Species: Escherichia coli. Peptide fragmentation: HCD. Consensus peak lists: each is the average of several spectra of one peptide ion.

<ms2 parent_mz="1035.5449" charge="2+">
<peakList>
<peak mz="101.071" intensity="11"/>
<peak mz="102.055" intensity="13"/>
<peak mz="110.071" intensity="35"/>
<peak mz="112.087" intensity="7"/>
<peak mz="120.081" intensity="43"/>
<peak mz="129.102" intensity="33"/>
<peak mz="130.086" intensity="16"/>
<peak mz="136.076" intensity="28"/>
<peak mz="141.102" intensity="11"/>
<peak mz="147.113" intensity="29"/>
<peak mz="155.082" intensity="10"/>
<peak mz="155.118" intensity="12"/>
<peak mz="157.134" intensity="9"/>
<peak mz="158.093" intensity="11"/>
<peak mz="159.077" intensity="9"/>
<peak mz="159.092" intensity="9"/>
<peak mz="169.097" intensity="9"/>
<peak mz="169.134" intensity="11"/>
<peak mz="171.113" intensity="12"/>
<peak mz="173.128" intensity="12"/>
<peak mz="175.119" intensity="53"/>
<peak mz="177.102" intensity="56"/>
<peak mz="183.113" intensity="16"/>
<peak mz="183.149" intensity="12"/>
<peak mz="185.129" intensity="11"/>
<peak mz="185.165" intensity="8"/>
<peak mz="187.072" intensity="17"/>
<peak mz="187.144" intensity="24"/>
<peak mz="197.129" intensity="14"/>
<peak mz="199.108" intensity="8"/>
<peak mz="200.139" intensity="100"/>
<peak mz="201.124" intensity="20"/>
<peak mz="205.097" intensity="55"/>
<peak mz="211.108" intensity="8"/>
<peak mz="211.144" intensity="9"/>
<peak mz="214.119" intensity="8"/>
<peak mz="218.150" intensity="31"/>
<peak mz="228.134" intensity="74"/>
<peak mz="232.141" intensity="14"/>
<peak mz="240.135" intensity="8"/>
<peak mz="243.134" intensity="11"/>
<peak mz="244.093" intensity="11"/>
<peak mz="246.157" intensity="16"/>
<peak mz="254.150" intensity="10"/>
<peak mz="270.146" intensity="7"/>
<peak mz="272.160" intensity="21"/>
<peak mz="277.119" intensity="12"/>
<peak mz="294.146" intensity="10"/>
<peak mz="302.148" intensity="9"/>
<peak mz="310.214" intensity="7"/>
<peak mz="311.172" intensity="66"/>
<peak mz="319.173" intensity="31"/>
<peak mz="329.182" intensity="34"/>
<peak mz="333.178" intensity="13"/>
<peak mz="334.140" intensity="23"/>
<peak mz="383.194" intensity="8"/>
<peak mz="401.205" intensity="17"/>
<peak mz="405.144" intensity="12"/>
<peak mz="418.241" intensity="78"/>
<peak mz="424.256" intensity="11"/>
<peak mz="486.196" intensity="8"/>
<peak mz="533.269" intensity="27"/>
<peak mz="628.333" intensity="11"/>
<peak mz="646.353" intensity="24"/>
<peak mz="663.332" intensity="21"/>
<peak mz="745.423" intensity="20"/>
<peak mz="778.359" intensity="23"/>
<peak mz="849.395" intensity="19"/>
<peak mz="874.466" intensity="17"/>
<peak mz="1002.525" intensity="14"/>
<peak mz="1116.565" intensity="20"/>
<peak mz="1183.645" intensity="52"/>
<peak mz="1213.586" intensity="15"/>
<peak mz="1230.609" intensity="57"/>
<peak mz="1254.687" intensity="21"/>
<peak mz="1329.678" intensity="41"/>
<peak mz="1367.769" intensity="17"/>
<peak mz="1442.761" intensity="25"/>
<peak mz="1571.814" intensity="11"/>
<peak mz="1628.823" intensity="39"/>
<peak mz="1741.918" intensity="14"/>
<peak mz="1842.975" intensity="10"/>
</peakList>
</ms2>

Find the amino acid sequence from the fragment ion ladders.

Neutral mass 2069.075 Da (precursor m/z 1035.5449, 2+).

y series | from C-terminus | start H2O + H+ (19.018):
y1 175.119: +156.101 = R
y2 232.141: +57.022 = G
y3 319.173: +87.032 = S
y4 418.241: +99.068 = V
y5 533.269: +115.028 = D
y6 646.353: +113.084 = L/I
y7 745.423: +99.070 = V
y8 874.466: +129.043 = E
y9 1002.525: +128.059 = Q
y10 1116.565: +114.040 = N
y11 1230.609: +114.044 = N
y12 1329.678: +99.069 = V
y13 1442.761: +113.083 = L/I
y14 1571.814: +129.053 = E
y15 1628.823: +57.009 = G
y16 1741.918: +113.095 = L/I
Last y -> MH+ (whole peptide): 328.16 = a gap (residues unknown)

b-ion series, N-terminus onward, starting at 1.007 (a proton):
b2 228.134: +227.127 = tentatively A + R, or L/I + N, or Q + V, order unknown
b3 329.182: +101.048 = T
b? 628.333: +299.151 = tentatively L/I + W, order unknown

What the steps support is <227.127>TLGELVNNQEVLDVSGR; they leave the rest open. L is written for L/I.

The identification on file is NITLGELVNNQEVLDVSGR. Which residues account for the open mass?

NI accounts for the 227.127 gap (calc. 227.127).
Whole peptide: calculated 2069.075 Da, measured 2069.075.

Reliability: near certain, 99%
Assignments: imm(Q) 101.071; imm(E) 102.055; imm(R-NH3) 112.087; y1-NH3 158.093; internal GE-CO 159.077; internal LG 171.113; y1 175.119; internal GE 187.072; a2 200.139; b2-NH3 211.108; internal VN 214.119; b2 228.134; y2 232.141; internal EL 243.134; internal TLG-H2O 254.150; internal TLG 272.160; y3-NH3 302.148; b3-H2O 311.172; y3 319.173; b3 329.182; internal TLGE 401.205; y4 418.241; b4-H2O 424.256; internal NNQE 486.196; y5 533.269; b6 628.333; y6 646.353; y7 745.423; y8 874.466; y9 1002.525; y10 1116.565; y11-NH3 1213.586; y11 1230.609; y12 1329.678; y13 1442.761; y14 1571.814; y15 1628.823; y16 1741.918